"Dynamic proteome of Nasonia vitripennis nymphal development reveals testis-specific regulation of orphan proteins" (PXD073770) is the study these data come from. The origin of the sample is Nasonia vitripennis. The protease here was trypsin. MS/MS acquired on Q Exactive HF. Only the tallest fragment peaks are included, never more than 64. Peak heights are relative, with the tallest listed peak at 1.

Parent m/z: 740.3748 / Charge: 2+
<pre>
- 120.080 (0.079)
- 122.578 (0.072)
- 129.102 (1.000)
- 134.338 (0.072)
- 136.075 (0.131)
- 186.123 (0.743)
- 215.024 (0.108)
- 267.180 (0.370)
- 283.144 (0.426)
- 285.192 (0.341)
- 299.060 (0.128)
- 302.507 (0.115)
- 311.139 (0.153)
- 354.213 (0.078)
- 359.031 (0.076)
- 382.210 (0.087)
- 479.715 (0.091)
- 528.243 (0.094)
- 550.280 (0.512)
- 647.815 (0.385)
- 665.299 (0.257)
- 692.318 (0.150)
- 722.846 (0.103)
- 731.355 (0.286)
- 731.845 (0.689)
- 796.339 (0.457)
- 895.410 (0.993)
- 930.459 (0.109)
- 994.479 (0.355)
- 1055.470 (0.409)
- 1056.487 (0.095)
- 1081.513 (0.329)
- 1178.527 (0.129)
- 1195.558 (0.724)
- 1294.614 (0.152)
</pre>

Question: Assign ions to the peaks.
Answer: {"y1-H2O+": 129.102, "b2+": 186.123, "b3-H2O+": 267.180, "b3+": 285.192, "b4-NH3+": 382.210, "y4+": 550.280, "y11++": 647.815, "y5+": 665.299, "parent-H2O++": 731.355, "y6+": 796.339, "y7+": 895.410, "b9+": 930.459, "y8+": 994.479, "y9+": 1081.513, "y10-NH3+": 1178.527, "y10+": 1195.558, "y11+": 1294.614}

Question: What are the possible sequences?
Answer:
1) GKVNSVVMDSC(cam)RK | 99%

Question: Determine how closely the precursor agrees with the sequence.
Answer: We calculate m/z 740.3740, so the error is +1.1 ppm.

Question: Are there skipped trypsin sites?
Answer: 2, C-terminal to K2 and R12.

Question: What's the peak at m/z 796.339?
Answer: That peak, m/z 796.339, is y6+: the last 6 residues (MDSCRK), charge 1+.